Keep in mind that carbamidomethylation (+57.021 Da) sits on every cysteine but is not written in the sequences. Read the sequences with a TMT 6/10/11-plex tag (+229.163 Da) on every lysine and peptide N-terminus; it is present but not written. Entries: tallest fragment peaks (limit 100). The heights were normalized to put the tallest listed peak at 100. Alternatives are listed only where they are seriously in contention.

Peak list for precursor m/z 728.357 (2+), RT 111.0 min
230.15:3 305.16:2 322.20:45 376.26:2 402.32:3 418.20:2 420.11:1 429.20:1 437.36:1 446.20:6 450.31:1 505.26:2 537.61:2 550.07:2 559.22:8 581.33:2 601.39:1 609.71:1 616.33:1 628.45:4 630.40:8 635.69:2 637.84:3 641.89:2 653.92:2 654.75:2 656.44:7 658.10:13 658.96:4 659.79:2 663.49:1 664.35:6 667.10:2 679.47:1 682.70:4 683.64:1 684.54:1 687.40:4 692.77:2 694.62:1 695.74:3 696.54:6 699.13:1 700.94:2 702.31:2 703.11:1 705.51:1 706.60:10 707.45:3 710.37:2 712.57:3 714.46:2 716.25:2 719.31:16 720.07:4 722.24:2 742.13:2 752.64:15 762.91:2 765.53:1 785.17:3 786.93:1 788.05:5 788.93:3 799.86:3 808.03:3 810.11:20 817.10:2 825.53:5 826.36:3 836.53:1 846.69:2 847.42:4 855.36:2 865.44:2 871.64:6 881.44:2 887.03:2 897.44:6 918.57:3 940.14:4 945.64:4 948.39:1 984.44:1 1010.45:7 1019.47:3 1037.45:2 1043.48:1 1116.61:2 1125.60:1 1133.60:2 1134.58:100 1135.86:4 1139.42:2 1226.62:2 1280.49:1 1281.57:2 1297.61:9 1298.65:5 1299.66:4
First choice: SELAGCTADFR
ID confidence: near certain, 99%
Molecular formula: C58[13C]4H99N16[15N]O21S; Calculated mass: 1454.7027 Da; Share of listed intensity explained: 44%; From protein: Lman2 protein (Lman2, B0BNG3); Protein's organism: Rattus norvegicus; Precursor neutral mass: 1454.699 Da; Specificity: one end was not made by the enzyme
Assigned peaks: 322.20 y2, 446.20 b2, 559.22 b3, 630.40 b4, 687.40 b5, 719.31 prec-H2O^2, 847.42 b6, 897.44 y8, 1010.45 y9, 1019.47 b8, 1134.58 b9

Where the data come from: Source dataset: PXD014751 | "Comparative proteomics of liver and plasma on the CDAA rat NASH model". Sample origin: Rattus norvegicus. The sample: strain: Han Wistar (RjHan:WI); time: 12 weeks on diet; diet: CDAA and CSAA animals mixed in one TMT plex. Protease used: trypsin. The peptide ions were fragmented by CID; the mass spectrometer was Orbitrap Fusion Lumos. Fragments were measured at unit resolution, so match them within 0.5 m/z.